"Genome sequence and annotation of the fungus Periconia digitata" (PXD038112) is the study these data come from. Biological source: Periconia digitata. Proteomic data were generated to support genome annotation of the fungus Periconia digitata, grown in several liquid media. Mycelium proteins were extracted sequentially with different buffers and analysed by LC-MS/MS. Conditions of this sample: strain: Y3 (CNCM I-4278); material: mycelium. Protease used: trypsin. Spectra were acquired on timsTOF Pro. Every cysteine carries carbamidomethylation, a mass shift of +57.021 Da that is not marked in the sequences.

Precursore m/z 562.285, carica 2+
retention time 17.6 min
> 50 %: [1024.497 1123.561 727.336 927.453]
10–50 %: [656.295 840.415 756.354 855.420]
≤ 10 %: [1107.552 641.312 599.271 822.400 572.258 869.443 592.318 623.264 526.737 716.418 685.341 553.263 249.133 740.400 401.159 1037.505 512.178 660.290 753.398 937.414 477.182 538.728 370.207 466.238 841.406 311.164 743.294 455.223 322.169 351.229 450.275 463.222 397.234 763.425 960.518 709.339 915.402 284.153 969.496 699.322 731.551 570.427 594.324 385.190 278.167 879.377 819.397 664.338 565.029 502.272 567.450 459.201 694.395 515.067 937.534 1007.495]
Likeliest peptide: VPSIAGSQDIH, 99%
Mods: none
Chemical formula: C48H78N14O17
Calculated monoisotopic mass: 1122.5669 Da
Matched intensity: 57%
Bond coverage: 8 of 10
Taxon: Periconia digitata
Order not fixed by the main ion series: S7-Q8, I10-H11
Peak assignments: 599.27 -> y5, 656.30 -> y6, 727.34 -> y7, 840.42 -> y8, 927.45 -> y9, 1024.50 -> y10, 740.40 -> b8, 855.42 -> b9, 709.34 -> y7-H2O, 822.40 -> y8-H2O, 455.22 -> y9-H2O++, 1007.50 -> y10-NH3, 450.28 -> b5-H2O, 594.32 -> b7-H2O